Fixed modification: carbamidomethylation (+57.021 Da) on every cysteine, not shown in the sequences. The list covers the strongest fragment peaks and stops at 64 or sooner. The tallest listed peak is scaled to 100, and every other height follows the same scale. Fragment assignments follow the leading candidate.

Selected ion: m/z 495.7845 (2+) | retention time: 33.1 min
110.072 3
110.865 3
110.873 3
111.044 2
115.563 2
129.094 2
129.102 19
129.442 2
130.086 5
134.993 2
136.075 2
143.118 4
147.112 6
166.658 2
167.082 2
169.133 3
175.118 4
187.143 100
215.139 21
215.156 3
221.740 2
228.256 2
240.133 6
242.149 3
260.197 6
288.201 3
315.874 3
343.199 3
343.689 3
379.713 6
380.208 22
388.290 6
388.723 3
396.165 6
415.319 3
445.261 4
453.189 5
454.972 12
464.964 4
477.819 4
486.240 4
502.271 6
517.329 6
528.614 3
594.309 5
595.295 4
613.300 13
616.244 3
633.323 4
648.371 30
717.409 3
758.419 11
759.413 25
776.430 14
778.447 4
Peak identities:
- 129.10: y1-H2O
- 130.09: y1-NH3
- 147.11: y1
- 187.14: a2
- 215.14: b2
- 242.15: int(LQ)
- 260.20: y2
- 343.20: b3
- 379.71: y6-H2O++
- 380.21: y6-NH3++
- 388.29: y3
- 388.72: y6++
- 445.26: y7++
- 502.27: int(MEKI)
- 517.33: y4
- 648.37: y5
- 758.42: y6-H2O
- 759.41: y6-NH3
- 776.43: y6
Candidate sequences: {"TLQMEKIK": "99%"}
PTMs: none
Elemental formula: C43H79N11O13S
Calculated monoisotopic mass: 989.5580 Da
Intensity explained: 69%
Bond coverage: 7 of 7
Organism: Homo sapiens
Observed mass: 989.554 Da
Stretches of unproven order: none

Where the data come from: The sample derives from Homo sapiens. The digestion used trypsin. Ions fragmented via HCD.